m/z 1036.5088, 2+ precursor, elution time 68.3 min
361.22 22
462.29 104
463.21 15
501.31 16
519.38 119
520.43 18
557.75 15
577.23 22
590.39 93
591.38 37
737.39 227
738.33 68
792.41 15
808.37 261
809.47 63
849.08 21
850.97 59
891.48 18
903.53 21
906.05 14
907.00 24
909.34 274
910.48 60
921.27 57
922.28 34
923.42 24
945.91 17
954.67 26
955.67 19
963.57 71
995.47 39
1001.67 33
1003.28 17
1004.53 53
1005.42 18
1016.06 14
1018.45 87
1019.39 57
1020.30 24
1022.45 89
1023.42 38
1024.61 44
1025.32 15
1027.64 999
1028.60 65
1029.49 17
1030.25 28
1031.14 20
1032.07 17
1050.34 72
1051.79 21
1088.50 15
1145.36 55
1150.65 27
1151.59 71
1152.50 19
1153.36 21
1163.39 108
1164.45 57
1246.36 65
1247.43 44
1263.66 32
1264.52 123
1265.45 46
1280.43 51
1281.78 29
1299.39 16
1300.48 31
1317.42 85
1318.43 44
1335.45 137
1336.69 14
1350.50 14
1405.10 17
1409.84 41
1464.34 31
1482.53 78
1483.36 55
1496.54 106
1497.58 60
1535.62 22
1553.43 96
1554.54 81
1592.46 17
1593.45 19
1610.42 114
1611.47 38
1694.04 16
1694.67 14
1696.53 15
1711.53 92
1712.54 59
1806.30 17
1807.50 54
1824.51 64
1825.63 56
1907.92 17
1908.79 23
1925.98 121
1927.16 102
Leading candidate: FIDSLSEEELTAM(ox)AGTLTK, 99%
Modified residues: oxidation on M13 | Share of listed intensity explained: 76% | Bonds covered: 13 of 18 | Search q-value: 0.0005 | Observed mass: 2071.003 Da
Assigned peaks: 1027.64: precursor-H2O++; 909.34: y9; 808.37: y8; 737.39: y7; 1335.45: b12; 1264.52: b11; 1925.98: b18; 519.38: y5; 1610.42: b15; 1163.39: b10; 1496.54: y14; 462.29: y4; 1927.16: b18 M+1; 1553.43: b14; 590.39: y6; 1711.53: b16; 1022.45: y10; 1317.42: b12-H2O; 1554.54: b14 M+1; 1482.53: b13; 1050.34: b9; 1151.59: y11; 738.33: y7 M+1; 1246.36: b11-H2O; 809.47: y8 M+1; 1497.58: y14 M+1; 910.48: y9 M+1; 1712.54: b16 M+1; 921.27: b8; 1164.45: b10 M+1; 1145.36: b10-H2O; 1483.36: b13 M+1; 1004.53: y10-H2O; 1280.43: y12; 1265.45: b11 M+1; 1318.43: b12-H2O M+1; 1247.43: b11-H2O M+1; 1611.47: b15 M+1; 1023.42: y10 M+1; 591.38: y6 M+1; 922.28: b8 M+1; 1535.62: b14-H2O; 361.22: y3; 849.08: y16++; 1152.50: y11 M+1; 520.43: y5 M+1

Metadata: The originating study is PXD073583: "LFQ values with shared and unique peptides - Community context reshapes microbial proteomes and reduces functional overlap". The sample: medium: YCFA medium. The digesting enzyme was trypsin. These are CID spectra. Fragment masses are of low resolution, good to about 0.5 m/z.